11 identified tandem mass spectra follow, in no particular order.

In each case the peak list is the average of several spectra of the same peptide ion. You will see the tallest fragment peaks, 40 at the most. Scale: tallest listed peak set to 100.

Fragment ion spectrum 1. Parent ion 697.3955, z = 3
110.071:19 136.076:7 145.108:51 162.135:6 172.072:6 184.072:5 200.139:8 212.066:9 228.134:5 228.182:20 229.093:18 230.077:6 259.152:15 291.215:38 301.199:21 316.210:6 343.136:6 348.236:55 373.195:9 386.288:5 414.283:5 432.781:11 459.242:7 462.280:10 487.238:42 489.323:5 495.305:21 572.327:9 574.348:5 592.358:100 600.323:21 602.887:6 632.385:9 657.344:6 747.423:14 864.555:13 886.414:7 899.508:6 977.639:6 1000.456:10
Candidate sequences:
#1 [iTRAQ4plex]-NNNIGNDNILK[iTRAQ4plex]PFGK[iTRAQ4plex] | 99%
Labelled peaks: y4 (592.358), y2 (348.236), whole tag (145.108), b3 (487.238), y1 (291.215), y3 (495.305), b4 (600.323), internal NN (229.093), b1 (259.152), y5 (864.555), y5++ (432.781), b8 (1000.456), b2 (373.195), a4 (572.327), internal NI-CO (200.139), a3 (459.242), b7 (886.414), internal ND (230.077), y8++ (602.887), internal GN (172.072), b5 (657.344), y6 (977.639), internal LK[iTRAQ4plex] (386.288), internal NI (228.134), y6++ (489.323), y4-H2O (574.348)

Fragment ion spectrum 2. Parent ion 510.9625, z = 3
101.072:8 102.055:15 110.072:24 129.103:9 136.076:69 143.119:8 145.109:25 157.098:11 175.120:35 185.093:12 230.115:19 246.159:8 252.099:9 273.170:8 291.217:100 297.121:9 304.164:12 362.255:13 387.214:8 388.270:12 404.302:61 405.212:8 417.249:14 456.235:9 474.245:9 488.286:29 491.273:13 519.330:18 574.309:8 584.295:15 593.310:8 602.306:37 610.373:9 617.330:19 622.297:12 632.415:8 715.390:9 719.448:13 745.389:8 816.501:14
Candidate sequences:
#1 [iTRAQ4plex]-QNSQIPSLDLK[iTRAQ4plex] | 99%
Labelled peaks: y1 (291.217), y2 (404.302), b4 (602.306), whole tag (145.109), y3 (519.330), b4-H2O (584.295), y6 (816.501), y5 (719.448), internal PS (185.093), internal PS-CO (157.098), b5 (715.390), b3-H2O (456.235), b3 (474.245), a4 (574.309), b1 (273.170), imm(Q) (101.072), y4 (632.415), b2 (387.214)

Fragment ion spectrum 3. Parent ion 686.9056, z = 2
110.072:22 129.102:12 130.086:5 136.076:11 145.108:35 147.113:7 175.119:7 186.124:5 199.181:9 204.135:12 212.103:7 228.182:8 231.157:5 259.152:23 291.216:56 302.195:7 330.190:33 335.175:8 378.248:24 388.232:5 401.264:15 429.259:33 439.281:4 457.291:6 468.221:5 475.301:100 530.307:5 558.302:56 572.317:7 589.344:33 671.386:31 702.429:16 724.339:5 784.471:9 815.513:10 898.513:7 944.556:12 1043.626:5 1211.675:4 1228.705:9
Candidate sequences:
#1 [iTRAQ4plex]-NAVELLNPSK[iTRAQ4plex] | 99%
Labelled peaks: y3 (475.301), y1 (291.216), b4 (558.302), whole tag (145.108), b2 (330.190), b3 (429.259), y4 (589.344), b5 (671.386), y2 (378.248), b1 (259.152), y5 (702.429), a3 (401.264), y7 (944.556), y6 (815.513), b6 (784.471), b7 (898.513), a2 (302.195), y4-NH3 (572.317), internal NP (212.103), y3-H2O (457.291), a4 (530.307), y8 (1043.626), a1 (231.157)

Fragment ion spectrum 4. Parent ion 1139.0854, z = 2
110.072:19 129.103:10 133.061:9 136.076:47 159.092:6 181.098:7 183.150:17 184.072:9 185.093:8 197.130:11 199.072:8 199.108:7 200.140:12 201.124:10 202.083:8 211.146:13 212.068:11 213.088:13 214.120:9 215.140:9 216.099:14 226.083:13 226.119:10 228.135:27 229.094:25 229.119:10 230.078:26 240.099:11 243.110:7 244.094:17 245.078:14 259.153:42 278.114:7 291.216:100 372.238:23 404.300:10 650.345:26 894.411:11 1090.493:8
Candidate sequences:
#1 [iTRAQ4plex]-NIDIINTIENVEDNNMK[iTRAQ4plex] | 90%
Labelled peaks: y1 (291.216), b1 (259.153), y4 (650.345), b2 (372.238), y6 (894.411), y8-NH3 (1090.493)

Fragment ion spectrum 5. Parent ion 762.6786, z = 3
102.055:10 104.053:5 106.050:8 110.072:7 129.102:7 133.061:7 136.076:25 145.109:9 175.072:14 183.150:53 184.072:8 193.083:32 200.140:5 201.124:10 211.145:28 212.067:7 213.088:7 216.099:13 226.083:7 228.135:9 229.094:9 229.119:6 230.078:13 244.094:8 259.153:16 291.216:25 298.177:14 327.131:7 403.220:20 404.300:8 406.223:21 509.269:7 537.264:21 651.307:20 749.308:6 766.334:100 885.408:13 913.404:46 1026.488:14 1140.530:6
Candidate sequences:
#1 [iTRAQ4plex]-NFMNDFLNNGNDQNTPISS | 99%
Labelled peaks: b5 (766.334), internal PI-CO (183.150), b6 (913.404), y2 (193.083), internal PI (211.145), b2 (406.223), b3 (537.264), y4 (403.220), b4 (651.307), b1 (259.153), b7 (1026.488), y2-H2O (175.072), internal PIS (298.177), internal NT (216.099), internal ND (230.078), a6 (885.408), internal IS (201.124), internal LN (228.135), whole tag (145.109), internal NN (229.094), internal DQ (244.094), y1 (106.050), a3 (509.269), b8 (1140.530), b5-NH3 (749.308), internal LN-CO (200.140), imm(M) (104.053)

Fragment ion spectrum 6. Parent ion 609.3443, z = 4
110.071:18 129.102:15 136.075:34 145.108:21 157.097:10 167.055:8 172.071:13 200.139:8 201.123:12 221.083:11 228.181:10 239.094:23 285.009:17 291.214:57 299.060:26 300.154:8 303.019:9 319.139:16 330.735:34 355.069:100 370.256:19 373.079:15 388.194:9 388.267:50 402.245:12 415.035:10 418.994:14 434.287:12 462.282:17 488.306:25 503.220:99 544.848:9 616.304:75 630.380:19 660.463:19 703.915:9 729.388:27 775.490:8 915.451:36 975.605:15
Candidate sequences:
#1 [iTRAQ4plex]-NEDILADLFGNISLDK[iTRAQ4plex]PK[iTRAQ4plex] | 99%
Labelled peaks: b3 (503.220), b4 (616.304), y1 (291.214), y2 (388.267), b7 (915.451), y3++ (330.735), b5 (729.388), y6++ (488.306), whole tag (145.108), y9++ (630.380), y2-H2O (370.256), y3 (660.463), internal FGN (319.139), y6 (975.605), internal GN (172.071), internal IS (201.123), y10++ (703.915), y7++ (544.848), b2 (388.194), y4 (775.490), internal LAD (300.154)

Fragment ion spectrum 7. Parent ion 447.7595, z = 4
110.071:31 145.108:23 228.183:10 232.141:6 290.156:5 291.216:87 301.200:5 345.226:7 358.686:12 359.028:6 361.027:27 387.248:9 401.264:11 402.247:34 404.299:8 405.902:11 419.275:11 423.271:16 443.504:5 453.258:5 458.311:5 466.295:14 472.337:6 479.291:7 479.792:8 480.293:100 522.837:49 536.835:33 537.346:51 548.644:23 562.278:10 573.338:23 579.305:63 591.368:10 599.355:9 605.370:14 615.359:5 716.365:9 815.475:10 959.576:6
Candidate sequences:
#1 [iTRAQ4plex]-SLLDK[iTRAQ4plex]NIHC[Carbamidomethyl]QK[iTRAQ4plex] | 99%
Labelled peaks: b6++ (480.293), y1 (291.216), y3 (579.305), y2-NH3 (402.247), b7++ (536.835), imm(H) (110.071), b4 (573.338), whole tag (145.108), b5++ (423.271), b8++ (605.370), y4++ (358.686), y7+++ (405.902), y2 (419.275), y2-H2O (401.264), y3-NH3 (562.278), y4 (716.365), internal K[iTRAQ4plex]N (387.248), b2 (345.226), b1 (232.141), b6 (959.576), internal LDK[iTRAQ4plex]N (615.359), p-NH3++++ (443.504), y3++ (290.156), b3 (458.311)

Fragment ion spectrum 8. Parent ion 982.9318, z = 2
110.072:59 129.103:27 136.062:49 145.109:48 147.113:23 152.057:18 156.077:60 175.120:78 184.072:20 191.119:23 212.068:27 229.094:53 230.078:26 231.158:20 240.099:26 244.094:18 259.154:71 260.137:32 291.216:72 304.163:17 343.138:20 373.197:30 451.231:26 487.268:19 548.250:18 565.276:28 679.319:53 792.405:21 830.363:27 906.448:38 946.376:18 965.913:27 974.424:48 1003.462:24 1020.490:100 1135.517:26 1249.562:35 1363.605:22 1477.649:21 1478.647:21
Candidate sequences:
#1 [iTRAQ4plex]-NNDNNNDNNINNFER | 99%
Labelled peaks: y8 (1020.490), y1 (175.120), b1 (259.154), internal NN (229.094), y5 (679.319), whole tag (145.109), p-NH3++ (974.424), y7 (906.448), y10 (1249.562), b2 (373.197), y4 (565.276), b6 (830.363), internal ND (230.078), y9 (1135.517), y3 (451.231), y8-NH3 (1003.462), y11 (1363.605), y6 (792.405), y12 M+1 (1478.647), y12 (1477.649), internal NNN (343.138), a1 (231.158), y4-NH3 (548.250), y2 (304.163)

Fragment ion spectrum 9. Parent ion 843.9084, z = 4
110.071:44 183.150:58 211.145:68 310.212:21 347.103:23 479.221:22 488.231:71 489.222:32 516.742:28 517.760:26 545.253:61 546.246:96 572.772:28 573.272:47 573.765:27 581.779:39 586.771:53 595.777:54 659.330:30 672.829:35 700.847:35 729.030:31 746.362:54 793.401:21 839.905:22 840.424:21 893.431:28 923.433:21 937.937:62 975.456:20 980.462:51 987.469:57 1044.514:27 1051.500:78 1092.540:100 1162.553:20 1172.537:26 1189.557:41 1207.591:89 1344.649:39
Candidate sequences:
#1 [iTRAQ4plex]-RGGIC[Carbamidomethyl]NGDGGTPLVC[Carbamidomethyl]EGLAHGVASFSLGPC[Carbamidomethyl]GR | 90%
Labelled peaks: y21++ (1092.540), y5 (546.246), y12 (1207.591), y10 (1051.500), internal PL (211.145), y18++ (937.937), internal PL-CO (183.150), y19++ (987.469), y7 (746.362), b11-NH3++ (586.771), y9 (980.462), imm(H) (110.071), b11 (1189.557), y13 (1344.649), y13++ (672.829), y4 (489.222), y6 (659.330), y8 (893.431), internal C[Carbamidomethyl]EG (347.103), b8-NH3++ (479.221), internal PLV (310.212), y16++ (793.401)

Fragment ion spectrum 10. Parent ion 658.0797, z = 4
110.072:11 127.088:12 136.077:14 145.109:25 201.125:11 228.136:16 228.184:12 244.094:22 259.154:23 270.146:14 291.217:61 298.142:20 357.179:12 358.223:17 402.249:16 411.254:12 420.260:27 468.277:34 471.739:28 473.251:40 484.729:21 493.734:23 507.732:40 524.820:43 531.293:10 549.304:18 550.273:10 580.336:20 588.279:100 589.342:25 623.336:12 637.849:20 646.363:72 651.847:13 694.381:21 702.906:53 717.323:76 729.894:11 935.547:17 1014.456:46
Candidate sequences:
#1 [iTRAQ4plex]-NVDDEIS[Phospho]DILNEINK[iTRAQ4plex]EEK[iTRAQ4plex] | 99%
Labelled peaks: b4 (588.279), b5 (717.323), y8++ (646.363), y1 (291.217), y9++ (702.906), b8-H3PO4 (1014.456), y6++ (524.820), b3 (473.251), y5++ (468.277), y2 (420.260), y7++ (589.342), whole tag (145.109), b1 (259.154), internal NE (244.094), y7-H2O++ (580.336), y8-NH3++ (637.849), y3 (549.304), y5 (935.547), b2 (358.223), y2-H2O (402.249), internal LN (228.136), internal LNE (357.179), y4++ (411.254), y3-H2O (531.293)

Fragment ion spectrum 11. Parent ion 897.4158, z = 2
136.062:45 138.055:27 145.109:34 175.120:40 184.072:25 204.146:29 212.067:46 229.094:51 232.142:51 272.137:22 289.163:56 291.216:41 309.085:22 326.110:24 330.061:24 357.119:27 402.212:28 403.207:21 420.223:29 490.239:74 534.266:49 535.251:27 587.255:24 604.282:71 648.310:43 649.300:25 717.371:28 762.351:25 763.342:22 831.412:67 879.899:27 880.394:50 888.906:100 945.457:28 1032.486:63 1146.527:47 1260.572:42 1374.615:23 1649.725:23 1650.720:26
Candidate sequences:
#1 [iTRAQ4plex]-SSTNNNSNNINSNNR | 99%
Labelled peaks: p-NH3++ (888.906), y4 (490.239), y5 (604.282), y7 (831.412), y9 (1032.486), y2 (289.163), internal NN (229.094), b1 (232.142), b4 (534.266), y10 (1146.527), b5 (648.310), y11 (1260.572), y1 (175.120), whole tag (145.109), a1 (204.146), b3 (420.223), y6 (717.371), y8 (945.457), b3-H2O (402.212), b6 (762.351), y5-NH3 (587.255), y12 (1374.615), y2-NH3 (272.137), b6 M+1 (763.342), y3 (403.207)

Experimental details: The sample derives from Plasmodium falciparum. Fragmentation = HCD.